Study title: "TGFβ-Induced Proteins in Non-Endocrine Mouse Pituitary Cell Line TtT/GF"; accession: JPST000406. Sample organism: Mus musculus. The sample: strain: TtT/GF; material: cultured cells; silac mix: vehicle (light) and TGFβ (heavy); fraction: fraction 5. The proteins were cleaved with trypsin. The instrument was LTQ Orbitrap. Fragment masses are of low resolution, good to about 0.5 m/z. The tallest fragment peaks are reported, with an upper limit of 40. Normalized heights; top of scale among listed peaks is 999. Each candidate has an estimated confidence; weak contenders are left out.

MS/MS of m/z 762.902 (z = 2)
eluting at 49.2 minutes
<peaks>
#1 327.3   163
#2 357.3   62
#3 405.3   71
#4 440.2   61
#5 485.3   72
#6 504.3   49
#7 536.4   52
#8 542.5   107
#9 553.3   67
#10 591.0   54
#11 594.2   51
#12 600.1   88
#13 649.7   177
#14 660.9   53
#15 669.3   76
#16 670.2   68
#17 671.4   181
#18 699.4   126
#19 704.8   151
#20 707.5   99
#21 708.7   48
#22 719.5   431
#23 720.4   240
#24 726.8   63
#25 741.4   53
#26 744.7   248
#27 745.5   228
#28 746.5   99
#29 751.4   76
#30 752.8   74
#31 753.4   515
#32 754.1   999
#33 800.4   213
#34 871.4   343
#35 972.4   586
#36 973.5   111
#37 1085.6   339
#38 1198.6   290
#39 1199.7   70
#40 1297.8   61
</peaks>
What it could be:
1) NLVLLTAEEHTER (99%)
Molecular formula: C65H109N19O23
Calculated monoisotopic mass: 1523.7944 Da
Measured neutral mass: 1523.789 Da
Order not shown by the fragments: N1-L2, T11-R13
Assignments: 405.3 is y3; 542.5 is y4; 671.4 is y5; 800.4 is y6; 871.4 is y7; 972.4 is y8; 1085.6 is y9; 1198.6 is y10; 600.1 is y10++; 1297.8 is y11; 649.7 is y11++; 327.3 is b3; 440.2 is b4; 553.3 is b5; 591.0 is y10-H2O++; 536.4 is b5-NH3; 707.5 is b7-H2O; 754.1 is precursor-H2O++; 708.7 is b7-H2O isotope; 973.5 is y8 isotope; 1199.7 is y10 isotope